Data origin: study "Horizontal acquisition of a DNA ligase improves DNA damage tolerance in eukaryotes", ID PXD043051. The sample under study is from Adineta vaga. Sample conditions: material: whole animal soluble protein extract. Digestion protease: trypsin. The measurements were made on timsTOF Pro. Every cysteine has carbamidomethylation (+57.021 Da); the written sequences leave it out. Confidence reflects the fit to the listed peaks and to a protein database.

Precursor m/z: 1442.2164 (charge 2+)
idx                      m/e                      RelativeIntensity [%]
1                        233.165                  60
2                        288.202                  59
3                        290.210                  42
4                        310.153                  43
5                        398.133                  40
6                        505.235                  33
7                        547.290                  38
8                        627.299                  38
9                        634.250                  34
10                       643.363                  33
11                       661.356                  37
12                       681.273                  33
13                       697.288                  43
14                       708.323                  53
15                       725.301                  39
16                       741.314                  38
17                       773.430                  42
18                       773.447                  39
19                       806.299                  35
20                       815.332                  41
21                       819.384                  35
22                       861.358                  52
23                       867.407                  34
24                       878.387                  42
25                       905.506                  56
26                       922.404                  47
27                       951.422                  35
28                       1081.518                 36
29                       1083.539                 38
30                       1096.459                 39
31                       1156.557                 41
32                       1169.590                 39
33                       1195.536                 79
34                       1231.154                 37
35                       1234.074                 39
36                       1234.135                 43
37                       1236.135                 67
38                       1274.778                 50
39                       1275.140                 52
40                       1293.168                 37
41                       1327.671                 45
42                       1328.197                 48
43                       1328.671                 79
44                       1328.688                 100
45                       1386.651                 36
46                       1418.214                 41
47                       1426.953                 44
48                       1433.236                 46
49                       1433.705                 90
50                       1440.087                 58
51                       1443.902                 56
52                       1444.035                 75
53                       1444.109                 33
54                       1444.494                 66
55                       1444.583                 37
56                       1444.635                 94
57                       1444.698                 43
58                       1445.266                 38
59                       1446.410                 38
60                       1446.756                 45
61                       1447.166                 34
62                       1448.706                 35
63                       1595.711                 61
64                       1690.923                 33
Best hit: NDANPQTHAFVTSPDLVTAMILSGDLR [probable]
Calculated monoisotopic mass: 2882.4233 Da
Precursor mass error: -1.7 ppm
Share of listed intensity explained: 24%
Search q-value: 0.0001
Order taken from the database: N1-D2, A3-T7, A9-F10, T12-D15, L16-M20, S23-D25, L26-R27
Ions assigned: 288.202 is y2+, 547.290 is y5+, 773.447 is y7+, 1327.671 is y25++, 741.314 is b7+, 878.387 is b8+, 1096.459 is b10+, 1195.536 is b11+, 1595.711 is b15+, 398.133 is b4-NH3+, 861.358 is b8-NH3+, 1433.236 is p-H2O++, 1433.705 is p-NH3++, 310.153 is internal THA